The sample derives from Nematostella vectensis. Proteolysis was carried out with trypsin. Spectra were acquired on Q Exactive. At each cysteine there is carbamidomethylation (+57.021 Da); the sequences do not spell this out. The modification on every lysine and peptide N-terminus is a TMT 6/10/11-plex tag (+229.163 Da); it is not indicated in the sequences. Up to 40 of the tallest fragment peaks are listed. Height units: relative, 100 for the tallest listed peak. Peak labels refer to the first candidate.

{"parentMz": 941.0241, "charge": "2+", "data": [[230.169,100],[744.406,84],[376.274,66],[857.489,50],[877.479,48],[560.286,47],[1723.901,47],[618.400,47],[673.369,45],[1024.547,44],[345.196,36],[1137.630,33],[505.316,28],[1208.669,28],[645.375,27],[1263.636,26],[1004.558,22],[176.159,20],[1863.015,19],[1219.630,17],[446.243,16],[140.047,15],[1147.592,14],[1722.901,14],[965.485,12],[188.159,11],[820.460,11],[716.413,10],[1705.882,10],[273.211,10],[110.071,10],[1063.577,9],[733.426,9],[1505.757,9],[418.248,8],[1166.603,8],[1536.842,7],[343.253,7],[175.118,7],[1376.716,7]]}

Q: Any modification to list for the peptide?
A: No, nothing to report.

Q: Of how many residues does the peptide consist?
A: The peptide is 13 residues long.

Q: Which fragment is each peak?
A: 230.169 is whole tag, 744.406 is b5+, 376.274 is y1+, 857.489 is b6+, 877.479 is y6+, 560.286 is b3+, 618.400 is y3+, 673.369 is b4+, 1024.547 is y7+, 345.196 is b1+, 1137.630 is y8+, 505.316 is y2+, 1208.669 is y9+, 645.375 is a4+, 1263.636 is b10+, 1004.558 is b7+, 446.243 is b2+, 820.460 is y5+, 716.413 is a5+, 733.426 is y4+, 1505.757 is b12+, 418.248 is a2+, 1536.842 is y12+, 1376.716 is b11+

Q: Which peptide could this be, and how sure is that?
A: DTNLALFGSDIEK (0.99)